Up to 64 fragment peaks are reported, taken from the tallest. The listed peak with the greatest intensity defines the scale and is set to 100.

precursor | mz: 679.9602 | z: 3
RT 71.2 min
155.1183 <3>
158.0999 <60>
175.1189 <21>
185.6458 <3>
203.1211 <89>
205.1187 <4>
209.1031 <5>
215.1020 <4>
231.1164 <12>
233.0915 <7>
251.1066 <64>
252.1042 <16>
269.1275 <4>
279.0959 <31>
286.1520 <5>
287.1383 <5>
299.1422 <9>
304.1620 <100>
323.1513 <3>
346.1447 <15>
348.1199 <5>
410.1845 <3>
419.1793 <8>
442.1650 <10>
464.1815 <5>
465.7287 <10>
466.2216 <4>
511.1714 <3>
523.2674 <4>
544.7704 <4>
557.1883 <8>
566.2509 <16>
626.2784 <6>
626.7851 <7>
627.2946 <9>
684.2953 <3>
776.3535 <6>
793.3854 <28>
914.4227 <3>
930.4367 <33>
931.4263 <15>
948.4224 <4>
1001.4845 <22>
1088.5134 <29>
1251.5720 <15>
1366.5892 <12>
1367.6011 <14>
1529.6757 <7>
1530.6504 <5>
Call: MVDYYDYSAHNIFDER
Confidence: very strong
Not ruled out: none
Elemental formula: C91H124N22O30S | Calculated monoisotopic mass: 2036.8574 Da | Precursor error: +0.7 ppm | Matched intensity: 66% | Backbone bonds with an ion: 12 of 15 | Source protein: UDP-glucose 6-dehydrogenase (cps2K, Q9ZIH8) | Protein positions: 300-315 | Observed mass: 2036.859 Da | Order not shown by the fragments: M1-V2, N11-I12, F13-D14
Interpreted peaks: y1 (175.1189), a2 (203.1211), int(AH) (209.1031), int(VD) (215.1020), b2 (231.1164), int(DY) (279.0959), y2-18 (286.1520), y2-17 (287.1383), y2 (304.1620), b3 (346.1447), int(DYY) (442.1650), y7^2 (465.7287), y9^2 (544.7704), int(DYYD) (557.1883), y4 (566.2509), y6-17 (776.3535), y6 (793.3854), y7 (930.4367), y8 (1001.4845), y9 (1088.5134), y10 (1251.5720), y11 (1366.5892), y11+i (1367.6011), y12 (1529.6757)

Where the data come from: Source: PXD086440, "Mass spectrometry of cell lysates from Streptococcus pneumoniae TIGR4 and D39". Species listed for the study: Streptococcus pneumoniae TIGR4 and Streptococcus pneumoniae D39. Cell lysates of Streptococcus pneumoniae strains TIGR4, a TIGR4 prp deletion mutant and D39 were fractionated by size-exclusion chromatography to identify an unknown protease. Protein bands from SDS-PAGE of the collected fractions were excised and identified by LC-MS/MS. Experimental condition: strain: D39; genotype: wild type; material: cell lysate; extract: size-exclusion fractions 4-5, >10 kDa, SDS-PAGE band. Peptides were generated by digestion with trypsin. The peptides were measured on Q Exactive HF.